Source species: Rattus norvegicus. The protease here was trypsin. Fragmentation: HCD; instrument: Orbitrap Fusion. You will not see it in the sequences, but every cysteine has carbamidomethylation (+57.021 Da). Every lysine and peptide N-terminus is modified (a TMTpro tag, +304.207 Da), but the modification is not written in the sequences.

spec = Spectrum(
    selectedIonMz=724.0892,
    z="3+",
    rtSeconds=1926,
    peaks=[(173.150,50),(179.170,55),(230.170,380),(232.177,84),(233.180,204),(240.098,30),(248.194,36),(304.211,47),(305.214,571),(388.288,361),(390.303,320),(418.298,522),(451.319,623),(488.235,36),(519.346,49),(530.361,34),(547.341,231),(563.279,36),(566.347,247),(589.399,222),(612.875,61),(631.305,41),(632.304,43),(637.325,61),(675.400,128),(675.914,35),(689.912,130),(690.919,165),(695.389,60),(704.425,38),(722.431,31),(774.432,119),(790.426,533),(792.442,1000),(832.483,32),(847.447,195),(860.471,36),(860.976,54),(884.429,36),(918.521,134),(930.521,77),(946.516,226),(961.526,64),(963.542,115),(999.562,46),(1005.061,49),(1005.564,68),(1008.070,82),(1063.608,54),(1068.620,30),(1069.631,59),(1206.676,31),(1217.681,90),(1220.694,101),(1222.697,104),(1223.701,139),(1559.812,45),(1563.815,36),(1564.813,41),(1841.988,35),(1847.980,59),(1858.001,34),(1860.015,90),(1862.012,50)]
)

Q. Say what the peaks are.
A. 305.21 -> cleaved tag, 390.30 -> a1, 418.30 -> b1, 451.32 -> y1, 519.35 -> a2, 530.36 -> internal-KP, 547.34 -> b2, 566.35 -> y2, 589.40 -> internal-GVK, 612.88 -> y5²⁺, 675.40 -> b3, 689.91 -> b7²⁺, 690.92 -> y7²⁺, 695.39 -> y3, 704.43 -> internal-DGVK, 774.43 -> y4-H2O, 790.43 -> b4, 792.44 -> y4, 847.45 -> b5, 860.47 -> b10²⁺, 860.98 -> b10²⁺ iso1, 918.52 -> a6, 946.52 -> b6

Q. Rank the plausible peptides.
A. IEQDGVKPEDK
Match probability: 99%
Next best: -

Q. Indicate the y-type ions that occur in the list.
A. y1, y2, y3, y4, y5 and y7.

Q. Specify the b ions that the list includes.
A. b1, b2, b3, b4, b5, b6, b7 and b10.

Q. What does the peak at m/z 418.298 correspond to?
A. Peak at m/z 418.298, assigned b1: the first residue (I), charge 1+.